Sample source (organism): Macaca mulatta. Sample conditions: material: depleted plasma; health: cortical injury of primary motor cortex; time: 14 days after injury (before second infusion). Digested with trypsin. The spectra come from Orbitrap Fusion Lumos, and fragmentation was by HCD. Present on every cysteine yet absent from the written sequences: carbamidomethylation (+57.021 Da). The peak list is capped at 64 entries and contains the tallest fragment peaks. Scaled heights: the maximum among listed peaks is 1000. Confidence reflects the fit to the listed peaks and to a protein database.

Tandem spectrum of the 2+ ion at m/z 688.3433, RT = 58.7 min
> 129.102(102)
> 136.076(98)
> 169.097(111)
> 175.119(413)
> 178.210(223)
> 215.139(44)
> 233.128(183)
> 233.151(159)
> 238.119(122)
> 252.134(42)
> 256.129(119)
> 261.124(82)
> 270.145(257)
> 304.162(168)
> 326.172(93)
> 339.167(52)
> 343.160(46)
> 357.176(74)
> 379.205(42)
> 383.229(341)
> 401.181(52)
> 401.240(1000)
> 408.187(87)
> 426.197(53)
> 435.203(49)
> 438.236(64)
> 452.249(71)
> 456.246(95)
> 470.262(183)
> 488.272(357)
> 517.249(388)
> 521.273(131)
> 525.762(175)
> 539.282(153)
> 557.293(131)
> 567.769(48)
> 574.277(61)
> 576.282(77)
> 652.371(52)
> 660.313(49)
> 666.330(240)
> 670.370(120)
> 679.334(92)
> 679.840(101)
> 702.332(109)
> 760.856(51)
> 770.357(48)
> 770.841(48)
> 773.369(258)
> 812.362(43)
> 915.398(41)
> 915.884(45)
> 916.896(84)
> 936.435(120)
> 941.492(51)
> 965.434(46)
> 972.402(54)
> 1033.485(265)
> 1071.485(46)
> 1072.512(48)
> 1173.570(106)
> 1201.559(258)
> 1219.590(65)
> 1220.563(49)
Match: not identified
Precursor neutral mass: 1374.672 Da